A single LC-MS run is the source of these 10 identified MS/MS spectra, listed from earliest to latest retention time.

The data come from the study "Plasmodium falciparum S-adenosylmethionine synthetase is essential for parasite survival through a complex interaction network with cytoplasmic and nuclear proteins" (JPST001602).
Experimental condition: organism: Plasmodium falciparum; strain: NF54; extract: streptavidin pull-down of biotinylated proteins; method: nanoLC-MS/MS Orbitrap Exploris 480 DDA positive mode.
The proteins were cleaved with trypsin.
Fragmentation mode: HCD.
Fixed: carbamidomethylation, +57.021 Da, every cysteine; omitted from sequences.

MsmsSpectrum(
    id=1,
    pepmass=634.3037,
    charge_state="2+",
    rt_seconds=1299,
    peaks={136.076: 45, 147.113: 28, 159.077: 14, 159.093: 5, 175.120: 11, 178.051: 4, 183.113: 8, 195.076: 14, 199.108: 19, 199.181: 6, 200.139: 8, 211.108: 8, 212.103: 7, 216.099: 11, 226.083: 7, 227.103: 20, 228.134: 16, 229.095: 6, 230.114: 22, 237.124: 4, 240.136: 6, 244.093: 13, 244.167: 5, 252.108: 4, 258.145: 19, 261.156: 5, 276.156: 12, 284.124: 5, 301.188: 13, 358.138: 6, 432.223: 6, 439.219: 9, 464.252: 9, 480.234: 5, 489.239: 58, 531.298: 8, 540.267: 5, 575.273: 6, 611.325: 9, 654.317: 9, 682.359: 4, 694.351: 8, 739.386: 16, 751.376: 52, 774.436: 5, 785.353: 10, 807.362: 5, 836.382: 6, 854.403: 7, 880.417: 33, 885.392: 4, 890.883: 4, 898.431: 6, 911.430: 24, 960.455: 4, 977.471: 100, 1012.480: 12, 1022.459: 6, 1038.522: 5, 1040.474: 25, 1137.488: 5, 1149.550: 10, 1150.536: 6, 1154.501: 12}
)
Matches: {"INEGDGAFYGPK": "99%"}
Explained intensity: 29%
Bonds covered: 10 of 11
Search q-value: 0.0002
Interpreted peaks: 136.076 = Imm-Y, 147.113 = y1, 1040.474 = y10, 911.430 = y9, 739.386 = y7, 228.134 = b2, 244.093 = internal DGA, 301.188 = y3, 611.325 = y5, 464.252 = y4, 200.139 = a2, 211.108 = b2-NH3, 854.403 = y8, 1022.459 = y10-H2O, 1137.488 = y11-NH3, 244.167 = y2, 682.359 = y6
Likely also present: TQENNYHNLMNTYEK/3 at m/z 633.62, with 230.114 = b2, 276.156 = y2, 439.219 = y3, 540.267 = y4, 654.317 = y5, 785.353 = y6, 1012.480 = y8

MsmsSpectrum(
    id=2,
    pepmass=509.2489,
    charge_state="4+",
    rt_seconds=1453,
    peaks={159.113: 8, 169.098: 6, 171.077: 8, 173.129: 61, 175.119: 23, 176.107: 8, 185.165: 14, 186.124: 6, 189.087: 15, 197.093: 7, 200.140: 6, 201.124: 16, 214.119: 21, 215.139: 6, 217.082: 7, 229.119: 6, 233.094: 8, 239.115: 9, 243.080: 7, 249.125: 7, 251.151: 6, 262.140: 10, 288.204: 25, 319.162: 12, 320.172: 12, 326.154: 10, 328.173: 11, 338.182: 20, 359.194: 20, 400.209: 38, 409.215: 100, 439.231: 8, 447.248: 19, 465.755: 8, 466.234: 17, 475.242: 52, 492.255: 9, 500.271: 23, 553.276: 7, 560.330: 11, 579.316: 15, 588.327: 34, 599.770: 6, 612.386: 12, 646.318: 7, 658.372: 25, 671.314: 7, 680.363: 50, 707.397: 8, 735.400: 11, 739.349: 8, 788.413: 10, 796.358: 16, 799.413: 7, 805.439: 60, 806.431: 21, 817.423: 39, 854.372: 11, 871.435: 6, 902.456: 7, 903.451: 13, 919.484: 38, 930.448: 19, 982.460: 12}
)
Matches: {"RGNFLFTSESVNEGHPDK": "99%"}
Explained intensity: 20%
Bonds covered: 10 of 17
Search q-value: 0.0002
Interpreted peaks: 475.242 = b4, 588.327 = b5, 359.194 = y3, 447.248 = a4, 796.358 = y7, 982.460 = y9, 328.173 = b3, 560.330 = a5, 735.400 = b6, 262.140 = y2, 707.397 = a6, 553.276 = y5, 229.119 = b4-H2O^2, 599.770 = y11^2
Likely also present: SLHTLFGDK/2 at m/z 509.27, with 201.124 = b2, 319.162 = y3, 338.182 = b3, 439.231 = b4, 466.234 = y4, 579.316 = y5, 680.363 = y6, 817.423 = y7, 871.435 = b8

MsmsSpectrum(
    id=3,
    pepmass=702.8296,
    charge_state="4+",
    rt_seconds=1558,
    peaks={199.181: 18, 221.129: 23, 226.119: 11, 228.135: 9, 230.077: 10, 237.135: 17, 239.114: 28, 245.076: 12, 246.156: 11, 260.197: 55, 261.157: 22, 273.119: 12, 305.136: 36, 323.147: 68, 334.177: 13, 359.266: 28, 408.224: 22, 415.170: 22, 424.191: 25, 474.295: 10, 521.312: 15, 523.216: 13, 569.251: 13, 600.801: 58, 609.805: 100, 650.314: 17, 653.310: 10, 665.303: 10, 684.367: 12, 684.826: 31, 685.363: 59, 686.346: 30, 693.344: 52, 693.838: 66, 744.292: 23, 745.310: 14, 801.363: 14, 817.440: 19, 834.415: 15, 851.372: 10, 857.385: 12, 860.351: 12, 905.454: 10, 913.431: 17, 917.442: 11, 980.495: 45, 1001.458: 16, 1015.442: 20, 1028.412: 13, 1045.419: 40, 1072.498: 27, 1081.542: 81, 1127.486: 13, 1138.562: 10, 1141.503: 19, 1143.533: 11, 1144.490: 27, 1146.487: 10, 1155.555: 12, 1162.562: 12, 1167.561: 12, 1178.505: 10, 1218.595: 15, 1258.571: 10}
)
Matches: {"YNHVDDIDNNNLKDPQNDYIFNK": "90%"}
Explained intensity: 13%
Bonds covered: 9 of 22
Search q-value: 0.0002
Interpreted peaks: 1144.490 = b19^2, 744.292 = b6, 415.170 = b3, 408.224 = y3, 261.157 = y2, 913.431 = y7, 521.312 = y4, 334.177 = y5-NH3^2, 684.367 = y5, 857.385 = b7, 1138.562 = y9
Likely also present: NAHTYDVEDVLK/2 at m/z 702.35, with 260.197 = y2, 323.147 = b3, 359.266 = y3, 424.191 = b4, 474.295 = y4, 980.495 = y8, 1045.419 = b9, 1081.542 = y9, 1218.595 = y10

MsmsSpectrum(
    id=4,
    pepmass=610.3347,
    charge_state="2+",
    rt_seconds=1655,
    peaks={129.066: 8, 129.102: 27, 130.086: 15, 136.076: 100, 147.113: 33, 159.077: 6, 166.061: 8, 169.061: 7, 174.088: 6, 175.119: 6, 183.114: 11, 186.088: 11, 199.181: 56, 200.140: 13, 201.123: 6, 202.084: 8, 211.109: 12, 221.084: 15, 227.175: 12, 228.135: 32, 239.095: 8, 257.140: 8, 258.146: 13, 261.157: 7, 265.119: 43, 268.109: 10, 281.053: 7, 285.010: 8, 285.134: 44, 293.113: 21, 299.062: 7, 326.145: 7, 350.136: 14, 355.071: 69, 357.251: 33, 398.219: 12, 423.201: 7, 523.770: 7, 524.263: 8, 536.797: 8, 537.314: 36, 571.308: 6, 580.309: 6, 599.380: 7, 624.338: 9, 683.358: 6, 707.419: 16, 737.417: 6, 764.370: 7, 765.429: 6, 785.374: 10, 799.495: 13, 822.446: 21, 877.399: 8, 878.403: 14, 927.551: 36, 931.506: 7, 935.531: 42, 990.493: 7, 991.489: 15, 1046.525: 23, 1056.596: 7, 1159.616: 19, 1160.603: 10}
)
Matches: {"YEGATVLEPIK": "95%"}
Explained intensity: 33%
Bonds covered: 7 of 10
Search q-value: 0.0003
Interpreted peaks: 136.076 = Imm-Y, 265.119 = a2, 927.551 = y9, 147.113 = y1, 357.251 = y3, 129.102 = y1-H2O, 293.113 = b2, 130.086 = y1-NH3, 350.136 = b3, 799.495 = y7, 1056.596 = y10, 599.380 = y5
Likely also present: FHLDGIPPAPR/2 at m/z 610.33, with 175.119 = y1, 285.134 = b2, 398.219 = b3, 537.314 = y5, 683.358 = b6, 707.419 = y7, 822.446 = y8, 935.531 = y9

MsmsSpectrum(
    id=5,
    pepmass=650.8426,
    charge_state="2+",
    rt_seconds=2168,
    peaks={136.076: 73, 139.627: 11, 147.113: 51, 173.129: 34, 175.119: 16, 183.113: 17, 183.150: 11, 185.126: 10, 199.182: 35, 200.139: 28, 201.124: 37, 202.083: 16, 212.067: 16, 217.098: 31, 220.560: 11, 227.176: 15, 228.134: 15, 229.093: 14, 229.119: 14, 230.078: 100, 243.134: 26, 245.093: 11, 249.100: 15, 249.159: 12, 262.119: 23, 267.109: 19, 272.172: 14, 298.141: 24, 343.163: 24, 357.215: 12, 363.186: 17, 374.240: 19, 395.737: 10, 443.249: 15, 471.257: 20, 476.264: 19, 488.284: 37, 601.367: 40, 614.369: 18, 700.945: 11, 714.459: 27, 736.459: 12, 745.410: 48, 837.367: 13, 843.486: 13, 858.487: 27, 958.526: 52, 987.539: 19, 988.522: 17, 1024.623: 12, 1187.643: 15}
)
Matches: {"DNLDELINNLK": "99%"}
Explained intensity: 36%
Bonds covered: 8 of 10
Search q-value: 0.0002
Interpreted peaks: 230.078 = b2, 958.526 = y8, 147.113 = y1, 601.367 = y5, 488.284 = y4, 714.459 = y6, 343.163 = b3, 471.257 = y4-NH3, 374.240 = y3, 202.083 = a2, 212.067 = b2-H2O, 843.486 = y7, 357.215 = y3-NH3

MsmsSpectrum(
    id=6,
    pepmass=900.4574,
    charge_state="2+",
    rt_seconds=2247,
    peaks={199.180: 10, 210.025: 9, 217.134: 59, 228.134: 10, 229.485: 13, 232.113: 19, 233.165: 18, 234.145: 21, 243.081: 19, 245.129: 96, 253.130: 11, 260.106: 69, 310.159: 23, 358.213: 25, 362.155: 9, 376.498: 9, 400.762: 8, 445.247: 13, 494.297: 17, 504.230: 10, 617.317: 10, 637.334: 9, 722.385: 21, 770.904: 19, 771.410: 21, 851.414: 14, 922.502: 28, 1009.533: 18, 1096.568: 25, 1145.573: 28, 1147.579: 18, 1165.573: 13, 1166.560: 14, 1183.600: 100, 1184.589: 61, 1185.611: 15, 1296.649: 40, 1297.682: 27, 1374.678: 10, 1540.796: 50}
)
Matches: {"VCPFISSSSLNNFLSK": "99%"}
Explained intensity: 65%
Bonds covered: 9 of 15
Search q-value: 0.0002
Interpreted peaks: 1183.600 = y11, 245.129 = internal PF, 260.106 = b2, 217.134 = internal PF-CO, 1540.796 = y14, 922.502 = y8, 1096.568 = y10, 358.213 = internal PFI, 234.145 = y2, 722.385 = y6, 771.410 = y14^2 isotope, 232.113 = a2, 770.904 = y14^2, 1009.533 = y9, 494.297 = y4, 1166.560 = y11-NH3, 445.247 = internal PFIS, 1165.573 = y11-H2O, 617.317 = b5, 504.230 = b4, 228.134 = internal LN

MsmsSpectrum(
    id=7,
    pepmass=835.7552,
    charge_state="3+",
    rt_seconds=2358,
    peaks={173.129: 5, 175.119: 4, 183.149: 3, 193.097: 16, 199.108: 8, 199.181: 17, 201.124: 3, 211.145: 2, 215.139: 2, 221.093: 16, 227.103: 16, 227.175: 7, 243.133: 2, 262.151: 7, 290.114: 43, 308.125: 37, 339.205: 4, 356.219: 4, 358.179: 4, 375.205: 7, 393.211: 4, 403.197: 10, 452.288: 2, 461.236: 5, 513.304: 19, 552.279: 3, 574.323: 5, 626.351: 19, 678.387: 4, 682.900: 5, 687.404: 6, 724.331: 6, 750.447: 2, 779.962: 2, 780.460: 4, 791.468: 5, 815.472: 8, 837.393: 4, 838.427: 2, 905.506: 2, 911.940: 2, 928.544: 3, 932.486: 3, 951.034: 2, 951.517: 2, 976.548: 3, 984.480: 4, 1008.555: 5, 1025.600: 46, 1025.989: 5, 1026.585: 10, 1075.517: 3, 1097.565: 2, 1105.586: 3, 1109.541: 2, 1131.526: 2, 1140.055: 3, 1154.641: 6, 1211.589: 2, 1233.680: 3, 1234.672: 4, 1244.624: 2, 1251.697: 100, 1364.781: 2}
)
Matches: {"LLEVGGNPDHTQFLFLGDYVDR": "90%"}
Explained intensity: 12%
Bonds covered: 10 of 21
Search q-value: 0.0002
Interpreted peaks: 199.181 = a2, 227.175 = b2, 724.331 = y6, 1025.989 = y18^2, 175.119 = y1, 984.480 = y8, 356.219 = b3, 552.279 = y4, 1075.517 = y19^2, 1140.055 = y20^2, 1244.624 = y10, 1097.565 = y9, 1131.526 = y20-NH3^2, 911.940 = y15^2

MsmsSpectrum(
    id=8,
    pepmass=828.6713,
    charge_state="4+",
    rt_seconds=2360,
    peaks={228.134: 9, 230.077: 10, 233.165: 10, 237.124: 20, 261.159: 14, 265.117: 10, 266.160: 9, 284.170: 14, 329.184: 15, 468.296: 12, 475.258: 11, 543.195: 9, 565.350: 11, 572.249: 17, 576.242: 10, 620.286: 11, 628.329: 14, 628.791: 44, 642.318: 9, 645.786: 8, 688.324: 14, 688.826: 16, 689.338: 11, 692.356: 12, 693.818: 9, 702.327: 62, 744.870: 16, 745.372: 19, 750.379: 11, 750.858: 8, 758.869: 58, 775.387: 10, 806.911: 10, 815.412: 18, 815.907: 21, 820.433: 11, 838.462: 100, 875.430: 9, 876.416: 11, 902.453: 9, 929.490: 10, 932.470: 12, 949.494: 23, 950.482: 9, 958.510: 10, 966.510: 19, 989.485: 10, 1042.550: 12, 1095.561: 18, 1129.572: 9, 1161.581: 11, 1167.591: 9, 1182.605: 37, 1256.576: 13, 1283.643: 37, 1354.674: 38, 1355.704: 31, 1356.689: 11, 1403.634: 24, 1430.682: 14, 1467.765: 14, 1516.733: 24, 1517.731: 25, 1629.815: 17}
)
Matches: {"TNIPSNEDLTRDDLFLIATSEQPLCALHK": "90%"}
Explained intensity: 34%
Bonds covered: 11 of 28
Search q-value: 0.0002
Interpreted peaks: 838.462 = y7, 1354.674 = y12, 1283.643 = y11, 1182.605 = y10, 949.494 = y8-NH3, 966.510 = y8, 1095.561 = y9, 329.184 = b3, 284.170 = y2, 628.329 = y5, 1467.765 = y13, 468.296 = y4, 692.356 = internal PLCALH, 475.258 = y8-NH3^2, 642.318 = y11^2, 266.160 = y2-H2O

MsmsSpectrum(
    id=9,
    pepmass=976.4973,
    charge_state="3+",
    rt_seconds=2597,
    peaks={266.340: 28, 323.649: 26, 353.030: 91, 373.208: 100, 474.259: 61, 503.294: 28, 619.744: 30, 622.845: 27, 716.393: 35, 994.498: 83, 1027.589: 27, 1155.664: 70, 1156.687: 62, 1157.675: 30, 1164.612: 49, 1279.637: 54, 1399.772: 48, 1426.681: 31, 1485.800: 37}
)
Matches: {"VLSSSAQATIEVDSLFDGIDYNVNITR": "90%"}
Explained intensity: 37%
Bonds covered: 7 of 26
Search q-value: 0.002
Interpreted peaks: 994.498 = y8, 474.259 = b5, 1279.637 = y11, 1164.612 = y10, 716.393 = y6, 1426.681 = y12, 503.294 = y4

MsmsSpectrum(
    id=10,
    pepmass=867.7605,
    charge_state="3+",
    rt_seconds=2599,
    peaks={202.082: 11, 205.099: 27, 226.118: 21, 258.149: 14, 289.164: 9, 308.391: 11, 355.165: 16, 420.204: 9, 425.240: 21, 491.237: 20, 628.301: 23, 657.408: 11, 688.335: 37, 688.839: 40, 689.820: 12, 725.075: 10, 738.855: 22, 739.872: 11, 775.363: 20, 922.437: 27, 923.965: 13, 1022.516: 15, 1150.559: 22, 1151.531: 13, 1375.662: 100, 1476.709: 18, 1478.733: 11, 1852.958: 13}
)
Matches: {"GFVSNSYLSGLTPQEVFFHAMGGR": "90%"}
Explained intensity: 76%
Bonds covered: 11 of 23
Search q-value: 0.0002
Interpreted peaks: 1375.662 = y12, 688.839 = y12^2 isotope, 688.335 = y12^2, 205.099 = b2, 922.437 = y8, 628.301 = y6, 738.855 = y13^2, 1150.559 = y10, 226.118 = internal PQ, 491.237 = y5, 775.363 = y7, 1476.709 = y13, 355.165 = internal PQE, 923.965 = y17^2, 202.082 = internal SN, 289.164 = y3, 420.204 = y4